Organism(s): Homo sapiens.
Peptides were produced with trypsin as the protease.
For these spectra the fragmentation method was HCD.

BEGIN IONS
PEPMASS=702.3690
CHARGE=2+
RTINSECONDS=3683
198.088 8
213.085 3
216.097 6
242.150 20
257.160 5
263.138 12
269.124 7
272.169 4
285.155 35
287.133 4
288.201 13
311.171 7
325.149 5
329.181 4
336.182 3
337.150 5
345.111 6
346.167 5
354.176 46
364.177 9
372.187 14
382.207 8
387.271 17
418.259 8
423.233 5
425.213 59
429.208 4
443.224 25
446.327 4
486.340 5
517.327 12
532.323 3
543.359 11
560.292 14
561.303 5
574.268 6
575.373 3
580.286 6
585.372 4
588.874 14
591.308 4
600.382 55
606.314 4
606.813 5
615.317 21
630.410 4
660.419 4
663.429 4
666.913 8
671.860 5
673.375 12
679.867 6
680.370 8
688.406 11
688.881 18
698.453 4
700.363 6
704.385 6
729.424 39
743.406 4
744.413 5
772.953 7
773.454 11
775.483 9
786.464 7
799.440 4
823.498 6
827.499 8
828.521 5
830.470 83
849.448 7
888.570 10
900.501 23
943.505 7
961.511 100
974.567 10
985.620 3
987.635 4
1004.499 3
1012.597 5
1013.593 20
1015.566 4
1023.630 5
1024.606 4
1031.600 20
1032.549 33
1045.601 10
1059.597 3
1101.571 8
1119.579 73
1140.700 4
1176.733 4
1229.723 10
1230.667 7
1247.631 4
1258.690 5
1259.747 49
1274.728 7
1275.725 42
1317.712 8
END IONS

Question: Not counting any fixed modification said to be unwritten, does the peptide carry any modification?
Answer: Yes; carbamylation on the N-terminus.

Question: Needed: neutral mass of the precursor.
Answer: 1402.723 Da; that is (m/z − 1.00728) times 2.

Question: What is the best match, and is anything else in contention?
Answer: [+43.0058]-LQSAMTEGGVVLR (almost certain)

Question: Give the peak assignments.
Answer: 288.201 = y2+, 387.271 = y3+, 486.340 = y4+, 543.359 = y5+, 600.382 = y6+, 729.424 = y7+, 830.470 = y8+, 961.511 = y9+, 1032.549 = y10+, 1119.579 = y11+, 560.292 = y11++, 1247.631 = y12+, 285.155 = b2+, 372.187 = b3+, 443.224 = b4+, 574.268 = b5+, 943.505 = y9-H2O+, 1101.571 = y11-H2O+, 615.317 = y12-H2O++, 354.176 = b3-H2O+, 425.213 = b4-H2O+, 257.160 = a2+, 198.088 = internal-QS-H2O, 216.097 = internal-QS, 269.124 = internal-QSA-H2O, 287.133 = internal-QSA

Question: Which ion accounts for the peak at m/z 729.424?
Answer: The signal at m/z 729.424 is annotated y7+: the last 7 residues (EGGVVLR), charge 1+.

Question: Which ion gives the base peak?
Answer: m/z 961.511 is y9+: the last 9 residues (MTEGGVVLR), charge 1+.

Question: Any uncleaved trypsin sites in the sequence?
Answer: No missed sites.

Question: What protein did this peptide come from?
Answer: Large ribosomal subunit protein uL18m (MRPL18, Q9H0U6), residues 161 to 173.